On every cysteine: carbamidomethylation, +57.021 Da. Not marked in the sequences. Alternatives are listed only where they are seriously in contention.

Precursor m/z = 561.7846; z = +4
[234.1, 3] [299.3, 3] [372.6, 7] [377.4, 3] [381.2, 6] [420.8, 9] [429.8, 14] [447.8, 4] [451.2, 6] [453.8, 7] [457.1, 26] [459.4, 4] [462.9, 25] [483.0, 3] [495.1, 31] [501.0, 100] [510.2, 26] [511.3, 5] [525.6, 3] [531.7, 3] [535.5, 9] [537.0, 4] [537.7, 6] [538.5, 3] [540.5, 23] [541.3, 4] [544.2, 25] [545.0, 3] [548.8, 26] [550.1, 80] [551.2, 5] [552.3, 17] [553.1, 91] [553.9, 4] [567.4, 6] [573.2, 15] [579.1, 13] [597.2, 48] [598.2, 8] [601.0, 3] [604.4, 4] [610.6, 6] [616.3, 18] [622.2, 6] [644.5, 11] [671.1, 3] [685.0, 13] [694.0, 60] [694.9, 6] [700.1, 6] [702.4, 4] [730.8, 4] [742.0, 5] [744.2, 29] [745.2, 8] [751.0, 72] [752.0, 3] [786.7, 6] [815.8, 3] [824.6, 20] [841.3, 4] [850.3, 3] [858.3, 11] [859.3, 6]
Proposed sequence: EEHKKKHPDASVNFSEFSK
Estimated confidence: very high
Lower-ranked matches: none close
Chemical formula: C99H150N28O32
Monoisotopic mass: 2243.0971 Da
Intensity explained: 56%
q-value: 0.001
Organism: Homo sapiens
Precursor neutral mass: 2243.109 Da
Peak identities: 234.1: y2+, 381.2: y3+, 429.8: y7++, 462.9: b12+++, 501.0: b13+++, 510.2: y4+, 511.3: y4+ 13C, 550.1: b14+++, 579.1: y5-H2O+ or b15+++, 597.2: y5+, 598.2: y5+ 13C, 644.5: b11++, 685.0: b12-H2O++, 694.0: b12++, 744.2: y6+, 745.2: y6+ 13C, 751.0: b13++, 824.6: b14++, 858.3: y7+, 859.3: y7+ 13C

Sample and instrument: Species sampled: Homo sapiens. Recorded for this sample: material: cultured cells; health: colorectal cancer; mixed cell lines: SW480 (non-metastatic) and SW620 (metastatic). Proteins were cut into peptides with trypsin. Instrument | LTQ Orbitrap Velos. Fragment masses are of low resolution, good to about 0.5 m/z.